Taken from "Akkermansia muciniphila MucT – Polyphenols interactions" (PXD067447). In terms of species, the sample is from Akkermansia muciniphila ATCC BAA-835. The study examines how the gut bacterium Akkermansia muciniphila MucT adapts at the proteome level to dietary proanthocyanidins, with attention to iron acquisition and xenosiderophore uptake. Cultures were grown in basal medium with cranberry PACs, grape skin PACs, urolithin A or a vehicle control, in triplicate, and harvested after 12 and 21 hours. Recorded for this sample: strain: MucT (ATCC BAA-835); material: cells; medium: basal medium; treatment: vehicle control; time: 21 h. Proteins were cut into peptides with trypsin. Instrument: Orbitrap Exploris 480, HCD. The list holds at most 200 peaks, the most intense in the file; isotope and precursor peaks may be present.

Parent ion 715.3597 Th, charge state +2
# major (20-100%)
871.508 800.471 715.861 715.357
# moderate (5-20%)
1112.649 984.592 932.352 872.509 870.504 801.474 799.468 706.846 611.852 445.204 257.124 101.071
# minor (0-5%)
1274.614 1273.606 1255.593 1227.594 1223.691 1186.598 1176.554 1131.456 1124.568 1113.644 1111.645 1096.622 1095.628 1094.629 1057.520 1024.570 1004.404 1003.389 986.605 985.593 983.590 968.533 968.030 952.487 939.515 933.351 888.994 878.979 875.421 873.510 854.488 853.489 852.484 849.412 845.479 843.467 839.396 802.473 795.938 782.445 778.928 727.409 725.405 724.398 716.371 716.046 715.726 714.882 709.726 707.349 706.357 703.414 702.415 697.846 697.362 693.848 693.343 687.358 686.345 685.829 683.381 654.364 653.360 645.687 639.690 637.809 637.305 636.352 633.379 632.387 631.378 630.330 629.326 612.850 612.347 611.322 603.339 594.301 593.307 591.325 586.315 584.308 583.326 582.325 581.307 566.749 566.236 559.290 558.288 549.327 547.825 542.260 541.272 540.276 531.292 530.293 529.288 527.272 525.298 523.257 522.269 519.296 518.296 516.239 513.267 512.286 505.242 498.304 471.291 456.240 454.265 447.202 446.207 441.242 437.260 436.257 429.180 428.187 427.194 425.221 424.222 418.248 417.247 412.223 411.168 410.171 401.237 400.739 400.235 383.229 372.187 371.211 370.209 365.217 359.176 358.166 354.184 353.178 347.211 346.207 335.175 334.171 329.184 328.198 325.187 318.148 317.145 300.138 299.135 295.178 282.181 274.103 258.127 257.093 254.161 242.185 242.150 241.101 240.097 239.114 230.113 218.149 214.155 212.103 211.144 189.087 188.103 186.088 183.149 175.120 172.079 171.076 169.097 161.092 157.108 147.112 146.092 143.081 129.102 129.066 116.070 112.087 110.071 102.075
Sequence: RPPTEEELTAMR
ID confidence: probable
Next best: none
Mods: none
Monoisotopic mass: 1428.7031 Da
Precursor error: +1.2 ppm
Bond coverage: 7 of 11
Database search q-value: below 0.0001
Taxon: Akkermansia muciniphila
Precursor neutral mass: 1428.705 Da
Order not shown by the fragments: P3-E5, L8-T9
Labelled peaks: {"112.087": "R-NH3 immonium", "157.108": "y1-H2O", "175.120": "y1", "254.161": "b2", "527.272": "b9++", "581.307": "b5", "591.325": "y5", "637.305": "y11++", "637.809": "y11++ 13C", "706.357": "precursor-H2O++", "706.846": "precursor-NH3++", "707.349": "precursor-NH3++ 13C", "715.357": "precursor++", "715.861": "precursor++ 13C", "839.396": "b7", "849.412": "y7", "1124.568": "b10", "1176.554": "y10", "1227.594": "a11", "1255.593": "b11", "1273.606": "y11", "1274.614": "y11 13C"}
Probable second peptide in the scan: STQQIAPALTAQAK (2+), giving y1 147.112, b2 189.087, y2 218.149, b3 317.145, y3 346.207, y4 417.247, b4 445.204, y5 518.296, b5 558.288, b6 629.326, y6 631.378, y7 702.415, y8 799.468, y9 870.504, y10 983.590, y11 1111.645